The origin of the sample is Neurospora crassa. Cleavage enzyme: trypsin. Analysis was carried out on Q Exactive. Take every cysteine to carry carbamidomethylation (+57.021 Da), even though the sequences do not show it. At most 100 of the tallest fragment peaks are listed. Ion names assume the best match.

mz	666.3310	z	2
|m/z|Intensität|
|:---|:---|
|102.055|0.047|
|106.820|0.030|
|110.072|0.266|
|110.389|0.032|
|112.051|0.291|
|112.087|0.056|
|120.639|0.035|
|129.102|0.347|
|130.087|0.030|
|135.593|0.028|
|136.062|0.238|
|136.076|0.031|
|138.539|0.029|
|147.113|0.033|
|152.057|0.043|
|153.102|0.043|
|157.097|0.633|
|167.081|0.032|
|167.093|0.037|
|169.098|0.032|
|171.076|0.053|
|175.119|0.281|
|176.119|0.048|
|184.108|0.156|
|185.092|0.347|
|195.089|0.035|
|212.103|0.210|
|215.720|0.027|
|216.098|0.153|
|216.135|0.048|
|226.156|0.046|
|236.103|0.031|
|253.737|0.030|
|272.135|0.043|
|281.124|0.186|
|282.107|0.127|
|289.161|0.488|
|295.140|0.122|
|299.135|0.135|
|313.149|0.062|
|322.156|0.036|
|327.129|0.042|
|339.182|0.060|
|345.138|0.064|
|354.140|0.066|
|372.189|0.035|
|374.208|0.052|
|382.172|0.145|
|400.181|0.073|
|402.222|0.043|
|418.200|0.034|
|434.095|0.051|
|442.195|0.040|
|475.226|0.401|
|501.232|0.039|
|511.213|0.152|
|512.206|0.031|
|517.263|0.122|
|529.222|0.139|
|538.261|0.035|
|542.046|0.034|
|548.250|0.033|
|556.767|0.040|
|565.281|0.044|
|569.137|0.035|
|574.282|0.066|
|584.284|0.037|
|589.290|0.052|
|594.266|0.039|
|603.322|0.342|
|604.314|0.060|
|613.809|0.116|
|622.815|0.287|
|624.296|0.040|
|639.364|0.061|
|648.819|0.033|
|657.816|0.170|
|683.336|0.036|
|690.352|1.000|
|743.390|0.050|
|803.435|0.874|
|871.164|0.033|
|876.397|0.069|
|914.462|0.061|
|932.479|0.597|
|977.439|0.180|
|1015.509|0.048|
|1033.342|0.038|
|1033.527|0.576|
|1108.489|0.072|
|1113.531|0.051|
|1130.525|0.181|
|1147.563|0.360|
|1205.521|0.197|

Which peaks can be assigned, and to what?
175.119 y1 | 289.161 y2 | 418.200 y3 | 475.226 y4 | 603.322 y5 | 690.352 y6 | 803.435 y7 | 402.222 y7 2+ | 932.479 y8 | 1033.527 y9 | 517.263 y9 2+ | 1147.563 y10 | 574.282 y10 2+ | 622.815 y11 2+ | 185.092 b2 | 299.135 b3 | 400.181 b4 | 529.222 b5 | 914.462 b9 | 272.135 y2-NH3 | 1015.509 y9-H2O | 565.281 y10-H2O 2+ | 613.809 y11-H2O 2+ | 167.081 b2-H2O | 281.124 b3-H2O | 282.107 b3-NH3 | 382.172 b4-H2O | 511.213 b5-H2O | 624.296 b6-H2O | 157.097 a2 | 372.189 a4 | 501.232 a5 | 657.816 precursor-NH3 2+ | 184.108 internal PN-CO | 212.103 internal PN | 216.098 internal NT | 216.135 internal SK | 295.140 internal PNT-H2O | 313.149 internal PNT | 327.129 internal NTE-H2O | 345.138 internal NTE | 442.195 internal PNTE | 102.055 imm E | 112.087 imm R-NH3

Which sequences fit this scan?
SPNTELSKGENR [near certain, 99%]

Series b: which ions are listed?
b2, b3, b4, b5 and b9.

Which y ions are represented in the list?
y1, y2, y3, y4, y5, y6, y7, y8, y9, y10 and y11.

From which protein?
Eukaryotic translation initiation factor 2 beta subunit (NCU04640, V5IMJ8), residues 278 to 289.

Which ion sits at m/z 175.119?
The signal at m/z 175.119 is annotated y1: the last residue (R), charge 1+.